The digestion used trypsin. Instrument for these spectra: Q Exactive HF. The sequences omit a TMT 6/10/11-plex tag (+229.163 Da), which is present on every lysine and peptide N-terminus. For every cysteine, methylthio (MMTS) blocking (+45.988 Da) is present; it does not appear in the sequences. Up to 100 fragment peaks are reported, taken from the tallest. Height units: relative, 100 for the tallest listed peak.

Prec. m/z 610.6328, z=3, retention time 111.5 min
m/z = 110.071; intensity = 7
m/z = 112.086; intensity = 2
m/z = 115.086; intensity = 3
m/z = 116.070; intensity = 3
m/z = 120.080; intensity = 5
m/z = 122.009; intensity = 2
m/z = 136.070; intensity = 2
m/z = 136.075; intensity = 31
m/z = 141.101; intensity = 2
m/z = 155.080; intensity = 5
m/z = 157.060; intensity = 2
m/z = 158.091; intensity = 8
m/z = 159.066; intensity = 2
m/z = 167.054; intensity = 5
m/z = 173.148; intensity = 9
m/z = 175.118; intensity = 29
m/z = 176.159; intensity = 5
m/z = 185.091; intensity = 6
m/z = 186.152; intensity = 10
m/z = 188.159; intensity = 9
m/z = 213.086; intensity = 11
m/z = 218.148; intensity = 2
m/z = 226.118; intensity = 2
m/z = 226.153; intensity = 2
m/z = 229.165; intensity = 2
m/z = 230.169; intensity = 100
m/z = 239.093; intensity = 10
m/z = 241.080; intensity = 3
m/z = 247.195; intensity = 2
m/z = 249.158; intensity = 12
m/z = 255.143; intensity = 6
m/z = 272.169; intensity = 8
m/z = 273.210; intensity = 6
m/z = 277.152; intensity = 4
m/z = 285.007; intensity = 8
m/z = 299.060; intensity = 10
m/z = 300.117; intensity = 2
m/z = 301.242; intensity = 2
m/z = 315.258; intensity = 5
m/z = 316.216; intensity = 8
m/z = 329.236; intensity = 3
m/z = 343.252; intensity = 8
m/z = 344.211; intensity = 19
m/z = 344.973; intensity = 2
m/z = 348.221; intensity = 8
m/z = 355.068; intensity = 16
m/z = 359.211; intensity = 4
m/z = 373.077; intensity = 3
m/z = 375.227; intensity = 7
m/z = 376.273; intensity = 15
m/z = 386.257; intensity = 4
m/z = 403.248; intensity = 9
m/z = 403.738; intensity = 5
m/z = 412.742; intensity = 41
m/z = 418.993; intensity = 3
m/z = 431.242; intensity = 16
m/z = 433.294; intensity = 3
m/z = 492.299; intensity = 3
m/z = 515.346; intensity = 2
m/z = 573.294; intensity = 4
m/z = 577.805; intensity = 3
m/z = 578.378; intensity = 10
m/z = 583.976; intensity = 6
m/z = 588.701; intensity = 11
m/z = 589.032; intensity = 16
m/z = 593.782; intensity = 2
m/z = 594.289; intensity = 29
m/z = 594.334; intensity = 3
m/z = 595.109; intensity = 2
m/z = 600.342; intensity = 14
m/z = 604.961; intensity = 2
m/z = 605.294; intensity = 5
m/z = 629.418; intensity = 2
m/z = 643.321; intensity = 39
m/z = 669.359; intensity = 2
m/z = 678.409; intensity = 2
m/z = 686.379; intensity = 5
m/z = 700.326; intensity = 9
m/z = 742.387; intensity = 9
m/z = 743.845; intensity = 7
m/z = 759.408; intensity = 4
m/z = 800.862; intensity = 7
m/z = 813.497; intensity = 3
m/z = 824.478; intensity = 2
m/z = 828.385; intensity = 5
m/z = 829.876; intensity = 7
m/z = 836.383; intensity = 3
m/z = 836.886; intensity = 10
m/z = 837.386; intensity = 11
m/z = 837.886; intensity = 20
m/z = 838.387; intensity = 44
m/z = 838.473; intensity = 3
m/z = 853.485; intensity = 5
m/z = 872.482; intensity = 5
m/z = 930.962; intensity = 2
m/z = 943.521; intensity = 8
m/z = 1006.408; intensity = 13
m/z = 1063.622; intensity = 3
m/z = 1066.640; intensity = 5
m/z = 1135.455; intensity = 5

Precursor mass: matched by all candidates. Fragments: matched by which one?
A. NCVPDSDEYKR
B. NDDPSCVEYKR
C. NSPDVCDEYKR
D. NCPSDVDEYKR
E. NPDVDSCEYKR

C; NSPDVCDEYKR.

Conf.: secure
Peak identities:
imm R-NH3 112.086
imm Y 136.075
y1-NH3 158.091
y1 175.118
intact tag 230.169
internal-SPD 300.117
a1 316.216
b1 344.211
y3++ 348.221
a2 403.248
y4-H2O++ 403.738
y4++ 412.742
b2 431.242
y2-NH3 515.346
y7++ 594.289
precursor-NH3+++ 604.961
b4 643.321
y3-NH3 678.409
y9++ 700.326
b5 742.387
y10++ 743.845
y4 824.478
b10++ 828.385
b7 1006.408
b8 1135.455